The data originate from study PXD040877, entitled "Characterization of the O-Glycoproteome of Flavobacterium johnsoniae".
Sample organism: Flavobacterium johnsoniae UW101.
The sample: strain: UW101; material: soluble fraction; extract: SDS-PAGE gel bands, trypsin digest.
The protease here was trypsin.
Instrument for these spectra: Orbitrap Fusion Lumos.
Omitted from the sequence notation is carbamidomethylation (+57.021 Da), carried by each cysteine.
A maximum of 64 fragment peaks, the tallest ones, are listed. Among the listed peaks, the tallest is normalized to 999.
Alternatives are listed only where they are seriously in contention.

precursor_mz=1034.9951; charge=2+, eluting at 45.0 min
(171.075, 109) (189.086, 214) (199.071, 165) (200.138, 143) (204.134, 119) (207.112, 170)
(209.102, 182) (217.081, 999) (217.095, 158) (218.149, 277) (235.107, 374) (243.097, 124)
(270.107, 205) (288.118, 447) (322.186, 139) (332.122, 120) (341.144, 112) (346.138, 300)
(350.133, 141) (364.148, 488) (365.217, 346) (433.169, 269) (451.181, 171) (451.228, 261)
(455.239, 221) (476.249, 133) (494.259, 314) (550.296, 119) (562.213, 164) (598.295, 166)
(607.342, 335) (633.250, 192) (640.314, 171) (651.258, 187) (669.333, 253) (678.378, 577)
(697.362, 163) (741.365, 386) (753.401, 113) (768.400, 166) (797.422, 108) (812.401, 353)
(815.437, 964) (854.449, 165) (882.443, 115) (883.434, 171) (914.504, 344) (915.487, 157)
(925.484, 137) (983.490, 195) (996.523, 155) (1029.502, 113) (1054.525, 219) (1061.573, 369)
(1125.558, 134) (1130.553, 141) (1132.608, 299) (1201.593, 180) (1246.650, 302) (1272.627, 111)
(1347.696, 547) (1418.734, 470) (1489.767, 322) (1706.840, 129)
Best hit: TDFSEAATNAFVHALEFAK
Est. probability: 0.99
Molecular formula: C94H137N23O30 | Calculated monoisotopic mass: 2067.9902 Da | Precursor mass error: -7.0 ppm | Explained intensity: 72% | Bond coverage: 16 of 18 | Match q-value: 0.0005 | Source protein: UspA domain protein (Fjoh_2708, A5FGE1) | Protein positions: 8-26 | Organism: Flavobacterium johnsoniae | Residues the ladder does not order: T1-D2, A18-K19
Fragment assignments:
218.149  y2
365.217  y3
494.259  y4
607.342  y5
678.378  y6
815.437  y7
914.504  y8
1061.573  y9
1132.608  y10
1246.650  y11
1347.696  y12
1418.734  y13
1489.767  y14
217.081  b2
364.148  b3
451.181  b4
651.258  b6
200.138  y2-H2O
476.249  y4-H2O
797.422  y7-H2O
199.071  b2-H2O
346.138  b3-H2O
433.169  b4-H2O
562.213  b5-H2O
633.250  b6-H2O
189.086  a2
207.112  int. FS-CO
209.102  int. HA
217.095  int. FS-H2O
235.107  int. FS
270.107  int. SEA-H2O
288.118  int. SEA
322.186  int. HAL
332.122  int. DFS-H2O
350.133  int. DFS
451.228  int. HALE
455.239  int. AFVH